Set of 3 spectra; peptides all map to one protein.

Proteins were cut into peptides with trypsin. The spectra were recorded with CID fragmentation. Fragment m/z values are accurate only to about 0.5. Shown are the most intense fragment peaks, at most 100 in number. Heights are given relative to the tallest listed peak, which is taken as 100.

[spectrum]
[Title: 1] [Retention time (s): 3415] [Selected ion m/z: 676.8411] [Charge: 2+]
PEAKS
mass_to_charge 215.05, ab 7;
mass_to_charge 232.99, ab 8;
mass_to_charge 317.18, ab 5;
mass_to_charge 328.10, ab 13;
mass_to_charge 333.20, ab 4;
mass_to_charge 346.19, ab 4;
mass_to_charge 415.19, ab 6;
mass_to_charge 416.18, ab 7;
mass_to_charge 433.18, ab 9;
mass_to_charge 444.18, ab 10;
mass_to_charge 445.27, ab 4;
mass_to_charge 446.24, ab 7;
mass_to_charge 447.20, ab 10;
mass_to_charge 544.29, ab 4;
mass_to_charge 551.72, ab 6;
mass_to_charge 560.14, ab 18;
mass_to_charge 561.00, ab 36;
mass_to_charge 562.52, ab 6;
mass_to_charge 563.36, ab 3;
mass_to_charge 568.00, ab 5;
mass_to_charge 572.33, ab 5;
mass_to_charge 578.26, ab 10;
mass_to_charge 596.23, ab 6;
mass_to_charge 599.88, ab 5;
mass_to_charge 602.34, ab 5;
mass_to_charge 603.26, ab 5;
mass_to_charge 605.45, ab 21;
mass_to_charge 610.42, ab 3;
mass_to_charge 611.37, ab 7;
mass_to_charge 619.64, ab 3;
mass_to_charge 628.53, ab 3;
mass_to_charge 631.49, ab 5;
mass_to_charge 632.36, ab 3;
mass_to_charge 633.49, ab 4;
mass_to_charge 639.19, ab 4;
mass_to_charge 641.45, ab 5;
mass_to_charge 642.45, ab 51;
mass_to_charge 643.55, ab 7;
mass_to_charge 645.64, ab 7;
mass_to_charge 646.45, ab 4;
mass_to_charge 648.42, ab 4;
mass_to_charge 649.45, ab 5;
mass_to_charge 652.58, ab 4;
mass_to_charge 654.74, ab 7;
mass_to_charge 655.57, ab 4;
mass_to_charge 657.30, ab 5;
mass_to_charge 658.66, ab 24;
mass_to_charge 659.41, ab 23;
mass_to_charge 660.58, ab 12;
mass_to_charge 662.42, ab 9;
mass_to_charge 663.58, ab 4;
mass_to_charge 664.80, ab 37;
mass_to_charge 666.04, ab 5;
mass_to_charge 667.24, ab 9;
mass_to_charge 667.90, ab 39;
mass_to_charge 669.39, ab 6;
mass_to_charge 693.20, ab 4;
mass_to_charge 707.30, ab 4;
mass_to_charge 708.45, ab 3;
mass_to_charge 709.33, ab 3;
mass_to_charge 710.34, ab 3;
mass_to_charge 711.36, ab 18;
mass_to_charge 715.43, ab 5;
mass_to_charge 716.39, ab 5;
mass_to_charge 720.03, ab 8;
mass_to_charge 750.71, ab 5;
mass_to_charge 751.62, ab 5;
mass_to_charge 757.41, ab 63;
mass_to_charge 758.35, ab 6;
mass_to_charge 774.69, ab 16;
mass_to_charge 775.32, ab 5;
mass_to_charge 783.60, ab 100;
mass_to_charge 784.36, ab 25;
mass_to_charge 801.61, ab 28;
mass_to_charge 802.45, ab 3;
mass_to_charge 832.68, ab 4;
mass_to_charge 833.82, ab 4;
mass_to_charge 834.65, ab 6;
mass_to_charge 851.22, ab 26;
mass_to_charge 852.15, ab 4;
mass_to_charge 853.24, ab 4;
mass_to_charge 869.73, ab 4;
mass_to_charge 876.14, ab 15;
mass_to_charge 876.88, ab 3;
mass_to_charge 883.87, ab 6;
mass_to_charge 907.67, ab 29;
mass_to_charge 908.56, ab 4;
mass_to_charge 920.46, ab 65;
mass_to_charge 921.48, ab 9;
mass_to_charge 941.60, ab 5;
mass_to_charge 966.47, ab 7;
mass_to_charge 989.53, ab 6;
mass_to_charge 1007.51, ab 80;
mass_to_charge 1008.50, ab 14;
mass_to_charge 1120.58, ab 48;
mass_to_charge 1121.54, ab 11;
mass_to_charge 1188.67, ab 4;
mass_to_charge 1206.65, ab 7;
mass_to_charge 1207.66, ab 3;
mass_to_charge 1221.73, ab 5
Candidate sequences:
- MTLSYDPVEGLK	almost certain
Annotation: {"y3": 317.18, "y4": 446.24, "y6": 642.45, "y7": 757.41, "y8": 920.46, "y9": 1007.51, "y10": 1120.58, "y10 2+": 561.00, "y11": 1221.73, "b3": 346.19, "b4": 433.18, "b5": 596.23, "b6": 711.36, "b11": 1206.65, "y9-H2O": 989.53, "b2-H2O": 215.05, "b3-H2O": 328.10, "b4-H2O": 415.19, "b5-H2O": 578.26, "b6-H2O": 693.20, "prec-H2O 2+": 667.90, "y6 isotope": 643.55, "y7 isotope": 758.35, "y8 isotope": 921.48, "y9 isotope": 1008.50, "y10 isotope": 1121.54, "b11 isotope": 1207.66}

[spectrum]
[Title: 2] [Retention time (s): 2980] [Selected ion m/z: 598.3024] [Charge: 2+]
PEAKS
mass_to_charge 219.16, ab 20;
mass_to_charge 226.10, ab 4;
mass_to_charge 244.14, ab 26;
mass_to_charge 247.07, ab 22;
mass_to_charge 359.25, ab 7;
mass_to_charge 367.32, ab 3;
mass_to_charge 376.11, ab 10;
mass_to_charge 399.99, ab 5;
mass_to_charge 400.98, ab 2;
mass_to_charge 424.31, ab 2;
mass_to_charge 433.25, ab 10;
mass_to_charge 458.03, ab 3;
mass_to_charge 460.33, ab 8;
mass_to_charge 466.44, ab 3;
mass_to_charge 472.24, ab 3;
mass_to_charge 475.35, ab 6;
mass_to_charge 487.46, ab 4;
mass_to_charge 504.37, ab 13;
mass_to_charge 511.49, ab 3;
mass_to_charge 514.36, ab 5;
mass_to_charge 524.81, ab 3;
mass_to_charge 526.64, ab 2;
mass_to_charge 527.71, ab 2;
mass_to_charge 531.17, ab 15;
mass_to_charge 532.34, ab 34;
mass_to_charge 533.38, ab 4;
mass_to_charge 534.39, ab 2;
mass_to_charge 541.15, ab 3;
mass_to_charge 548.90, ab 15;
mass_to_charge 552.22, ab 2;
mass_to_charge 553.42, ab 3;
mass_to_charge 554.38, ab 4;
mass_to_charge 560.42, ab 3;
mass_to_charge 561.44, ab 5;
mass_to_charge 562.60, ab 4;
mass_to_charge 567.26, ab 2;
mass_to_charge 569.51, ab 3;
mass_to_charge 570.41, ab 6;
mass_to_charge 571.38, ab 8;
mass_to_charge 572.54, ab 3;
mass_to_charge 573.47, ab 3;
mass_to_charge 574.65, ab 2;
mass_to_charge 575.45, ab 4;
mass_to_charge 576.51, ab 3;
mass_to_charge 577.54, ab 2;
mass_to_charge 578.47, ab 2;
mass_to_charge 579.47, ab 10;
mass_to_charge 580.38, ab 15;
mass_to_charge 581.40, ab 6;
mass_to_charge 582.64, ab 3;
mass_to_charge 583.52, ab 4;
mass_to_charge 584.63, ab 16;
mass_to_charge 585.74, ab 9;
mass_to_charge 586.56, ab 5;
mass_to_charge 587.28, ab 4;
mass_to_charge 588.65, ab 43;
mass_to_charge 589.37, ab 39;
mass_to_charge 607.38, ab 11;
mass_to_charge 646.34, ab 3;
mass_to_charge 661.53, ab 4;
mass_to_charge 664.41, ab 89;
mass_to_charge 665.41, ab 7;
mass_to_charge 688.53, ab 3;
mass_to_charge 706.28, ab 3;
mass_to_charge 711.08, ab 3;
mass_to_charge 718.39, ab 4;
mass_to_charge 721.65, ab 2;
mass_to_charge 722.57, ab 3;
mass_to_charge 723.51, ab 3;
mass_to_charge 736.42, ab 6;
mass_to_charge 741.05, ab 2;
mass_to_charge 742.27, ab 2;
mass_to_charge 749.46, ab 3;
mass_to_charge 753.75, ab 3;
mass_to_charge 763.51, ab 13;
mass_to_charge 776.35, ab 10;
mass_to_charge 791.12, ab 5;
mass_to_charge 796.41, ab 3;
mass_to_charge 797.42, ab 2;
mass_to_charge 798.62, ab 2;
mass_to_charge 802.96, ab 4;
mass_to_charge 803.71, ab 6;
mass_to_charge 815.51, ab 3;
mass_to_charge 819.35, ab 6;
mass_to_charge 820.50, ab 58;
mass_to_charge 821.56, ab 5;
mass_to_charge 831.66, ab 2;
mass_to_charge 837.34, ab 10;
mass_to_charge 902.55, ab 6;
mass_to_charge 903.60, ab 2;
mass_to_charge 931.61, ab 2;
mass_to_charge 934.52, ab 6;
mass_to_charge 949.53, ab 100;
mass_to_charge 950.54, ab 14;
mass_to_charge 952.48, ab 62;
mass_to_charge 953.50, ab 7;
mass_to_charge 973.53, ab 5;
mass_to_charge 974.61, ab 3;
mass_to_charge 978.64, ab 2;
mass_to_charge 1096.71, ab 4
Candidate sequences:
- VFEGVGFTDPK	almost certain
Annotation: {"y2": 244.14, "y3": 359.25, "y4": 460.33, "y5": 607.38, "y6": 664.41, "y7": 763.51, "y8": 820.50, "y9": 949.53, "y10 2+": 548.90, "b2": 247.07, "b3": 376.11, "b4": 433.25, "b5": 532.34, "b7": 736.42, "b8": 837.34, "b9": 952.48, "y6-H2O": 646.34, "y9-H2O": 931.61, "b5-H2O": 514.36, "b6-H2O": 571.38, "b7-H2O": 718.39, "b9-H2O": 934.52, "a2": 219.16, "a5": 504.37, "b5 isotope": 533.38, "b6-H2O isotope": 572.54, "y6 isotope": 665.41, "y8 isotope": 821.56, "y9 isotope": 950.54, "b9 isotope": 953.50}

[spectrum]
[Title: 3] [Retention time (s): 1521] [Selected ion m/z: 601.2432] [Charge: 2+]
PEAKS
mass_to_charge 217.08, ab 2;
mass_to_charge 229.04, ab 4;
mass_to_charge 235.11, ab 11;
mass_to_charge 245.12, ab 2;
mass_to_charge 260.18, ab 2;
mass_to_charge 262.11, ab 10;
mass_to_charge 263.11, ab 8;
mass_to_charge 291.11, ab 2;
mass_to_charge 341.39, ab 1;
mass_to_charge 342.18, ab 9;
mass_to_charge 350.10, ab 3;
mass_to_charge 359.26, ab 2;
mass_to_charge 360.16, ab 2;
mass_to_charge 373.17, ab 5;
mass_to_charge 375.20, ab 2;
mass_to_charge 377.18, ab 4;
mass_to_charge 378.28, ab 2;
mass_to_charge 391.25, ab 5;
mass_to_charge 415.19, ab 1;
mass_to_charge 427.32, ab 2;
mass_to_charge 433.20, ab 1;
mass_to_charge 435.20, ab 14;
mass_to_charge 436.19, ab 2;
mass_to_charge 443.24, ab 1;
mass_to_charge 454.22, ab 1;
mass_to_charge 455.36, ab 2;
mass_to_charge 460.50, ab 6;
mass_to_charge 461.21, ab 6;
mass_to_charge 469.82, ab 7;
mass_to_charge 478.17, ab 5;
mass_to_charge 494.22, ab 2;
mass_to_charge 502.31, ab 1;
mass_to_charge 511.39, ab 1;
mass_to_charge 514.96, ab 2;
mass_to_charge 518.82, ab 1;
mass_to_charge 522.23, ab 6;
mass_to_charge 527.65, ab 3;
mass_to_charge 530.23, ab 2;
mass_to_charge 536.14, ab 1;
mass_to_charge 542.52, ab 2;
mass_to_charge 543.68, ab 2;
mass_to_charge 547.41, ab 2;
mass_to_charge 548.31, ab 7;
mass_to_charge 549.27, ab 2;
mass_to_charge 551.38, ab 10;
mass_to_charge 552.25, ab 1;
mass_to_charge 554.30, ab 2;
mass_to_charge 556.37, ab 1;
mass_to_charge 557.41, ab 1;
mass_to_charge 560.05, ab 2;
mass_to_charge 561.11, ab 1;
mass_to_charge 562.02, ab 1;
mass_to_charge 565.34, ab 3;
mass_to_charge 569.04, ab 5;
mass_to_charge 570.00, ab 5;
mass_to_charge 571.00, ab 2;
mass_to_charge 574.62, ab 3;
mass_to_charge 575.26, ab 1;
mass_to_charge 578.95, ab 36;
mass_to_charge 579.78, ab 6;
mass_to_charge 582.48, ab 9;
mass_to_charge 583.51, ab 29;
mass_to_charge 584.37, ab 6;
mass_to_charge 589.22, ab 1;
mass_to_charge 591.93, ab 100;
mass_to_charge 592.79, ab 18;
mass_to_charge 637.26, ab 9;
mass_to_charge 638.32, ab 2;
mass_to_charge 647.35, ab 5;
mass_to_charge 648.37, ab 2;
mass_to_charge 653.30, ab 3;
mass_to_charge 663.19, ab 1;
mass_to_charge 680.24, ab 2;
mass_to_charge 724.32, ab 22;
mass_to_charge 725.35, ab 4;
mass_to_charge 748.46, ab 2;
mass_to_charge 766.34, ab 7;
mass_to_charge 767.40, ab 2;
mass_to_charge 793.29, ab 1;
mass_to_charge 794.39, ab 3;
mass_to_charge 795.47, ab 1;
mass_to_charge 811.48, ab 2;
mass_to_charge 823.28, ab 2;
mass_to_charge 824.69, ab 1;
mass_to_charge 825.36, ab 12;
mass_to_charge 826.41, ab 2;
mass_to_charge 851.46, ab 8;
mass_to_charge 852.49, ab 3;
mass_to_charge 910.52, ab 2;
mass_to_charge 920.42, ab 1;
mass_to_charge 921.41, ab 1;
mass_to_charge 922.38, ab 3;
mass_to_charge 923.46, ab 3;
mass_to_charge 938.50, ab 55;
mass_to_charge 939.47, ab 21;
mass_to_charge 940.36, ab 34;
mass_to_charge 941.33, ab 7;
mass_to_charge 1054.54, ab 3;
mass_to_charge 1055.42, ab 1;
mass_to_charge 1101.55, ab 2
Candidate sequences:
- FNDTSDMESR	highly likely
- FDNTSDMESR	less likely
Annotation, taking the likeliest candidate: {"y3": 391.25, "y4": 522.23, "y5": 637.26, "y6": 724.32, "y7": 825.36, "y8": 940.36, "y9": 1054.54, "b3": 377.18, "b4": 478.17, "b5": 565.34, "b6": 680.24, "y3-H2O": 373.17, "b3-H2O": 359.26, "b3-NH3": 360.16, "b4-NH3": 461.21, "y2 or b2": 262.11, "prec-H2O 2+": 591.93, "y5 isotope": 638.32, "y6 isotope": 725.35, "y7 isotope": 826.41, "y8 isotope": 941.33, "y9 isotope": 1055.42}

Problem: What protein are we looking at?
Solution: Beta-galactosidase (SAMN02745229_02533, A0A1M5ZPK9, Butyrivibrio fibrisolvens).

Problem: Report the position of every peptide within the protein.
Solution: VFEGVGFTDPK (291-301), FNDTSDMESR (526-535), MTLSYDPVEGLK (922-933).

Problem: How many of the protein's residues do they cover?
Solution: They cover 3% of the protein, 33 of its 1089 residues.